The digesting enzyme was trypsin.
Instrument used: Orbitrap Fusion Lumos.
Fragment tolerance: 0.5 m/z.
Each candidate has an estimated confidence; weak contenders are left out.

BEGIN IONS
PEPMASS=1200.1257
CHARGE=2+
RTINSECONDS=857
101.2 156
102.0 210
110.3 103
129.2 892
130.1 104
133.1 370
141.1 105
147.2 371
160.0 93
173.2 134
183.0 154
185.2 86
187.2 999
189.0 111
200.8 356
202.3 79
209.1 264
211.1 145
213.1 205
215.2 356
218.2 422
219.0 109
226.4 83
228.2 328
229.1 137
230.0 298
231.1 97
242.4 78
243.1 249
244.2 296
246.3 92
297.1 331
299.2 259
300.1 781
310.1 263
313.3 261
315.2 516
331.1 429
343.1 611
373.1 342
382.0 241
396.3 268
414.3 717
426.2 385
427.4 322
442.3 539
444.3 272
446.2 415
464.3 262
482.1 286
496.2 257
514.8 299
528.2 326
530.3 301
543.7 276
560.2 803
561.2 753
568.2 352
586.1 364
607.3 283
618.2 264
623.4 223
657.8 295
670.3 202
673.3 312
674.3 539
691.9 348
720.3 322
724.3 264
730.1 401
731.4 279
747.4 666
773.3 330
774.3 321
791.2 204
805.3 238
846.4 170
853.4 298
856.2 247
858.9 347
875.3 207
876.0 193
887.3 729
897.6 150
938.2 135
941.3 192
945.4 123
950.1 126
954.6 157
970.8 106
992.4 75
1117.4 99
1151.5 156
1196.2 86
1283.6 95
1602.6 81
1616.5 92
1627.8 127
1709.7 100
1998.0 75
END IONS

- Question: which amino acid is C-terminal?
  Lysine, K.

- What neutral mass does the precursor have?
  A neutral mass of 2398.237 Da follows from (m/z − 1.00728) × 2.

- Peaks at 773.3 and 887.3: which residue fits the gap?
  Subtraction gives 114.0, which matches the residue mass of asparagine (N) (114.0).

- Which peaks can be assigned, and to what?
  129.2	y1-H2O
147.2	y1
187.2	a2
215.2	b2
218.2	y2
300.1	a3
310.1	b3-H2O
313.3	y3-H2O
331.1	y3
414.3	a4
442.3	b4
446.2	y4
560.2	y5
657.8	y12^2 or b12^2
673.3	y6
773.3	b7
887.3	b8
1627.8	b15
1709.7	b16-NH3

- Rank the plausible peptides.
  DVLNDSENKAQVSLNVLNDLAK
Conf.: almost certain, 99%

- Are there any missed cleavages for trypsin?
  Yes, 1: after K9.

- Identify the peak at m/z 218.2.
  m/z 218.2 is due to y2, that is, the last 2 residues (AK), charge 1+.